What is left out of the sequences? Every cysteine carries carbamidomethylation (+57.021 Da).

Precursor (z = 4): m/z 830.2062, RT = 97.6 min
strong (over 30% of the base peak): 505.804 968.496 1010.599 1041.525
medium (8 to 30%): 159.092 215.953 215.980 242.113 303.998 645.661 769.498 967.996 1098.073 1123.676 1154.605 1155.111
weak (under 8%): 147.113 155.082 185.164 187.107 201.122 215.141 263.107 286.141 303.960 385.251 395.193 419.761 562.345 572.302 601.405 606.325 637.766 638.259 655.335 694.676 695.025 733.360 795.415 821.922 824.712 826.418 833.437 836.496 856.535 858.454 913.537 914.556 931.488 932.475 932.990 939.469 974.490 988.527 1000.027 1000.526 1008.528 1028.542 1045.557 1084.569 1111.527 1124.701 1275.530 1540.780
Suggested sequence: YGPGPGGPPHLKPGEVPPEAFIIPGSPAIISIR
Estimated confidence: 90%
Modified residues: none
Calculated mass: 3316.7972 Da
Explained intensity: 64%
Backbone bonds with an ion: 10 of 32
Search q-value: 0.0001
Interpreted peaks: 155.082 internal GP; 201.122 internal IS; 242.113 internal PGS; 286.141 internal GEV; 385.251 y7(2+); 395.193 internal PPEA; 419.761 y8-H2O(2+); 505.804 y10(2+); 562.345 y11(2+); 601.405 y5; 645.661 b20(3+); 694.676 b21(3+); 769.498 y7; 856.535 y8; 913.537 y9; 932.475 b19(2+); 967.996 b20(2+); 968.496 b20(2+) iso1; 1010.599 y10; 1041.525 b21(2+); 1098.073 b22(2+); 1123.676 y11; 1154.605 b23(2+); 1155.111 b23(2+) iso1; 1540.780 b16

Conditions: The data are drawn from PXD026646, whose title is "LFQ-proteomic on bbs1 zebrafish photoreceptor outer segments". The sample was prepared from Danio rerio. Experimental condition: material: photoreceptor outer segments (retina); genotype: bbs1 knockout; time: adult, 5 months; extract: sucrose gradient enriched outer segments. Digestion: trypsin. Measured on Q Exactive HF (HCD).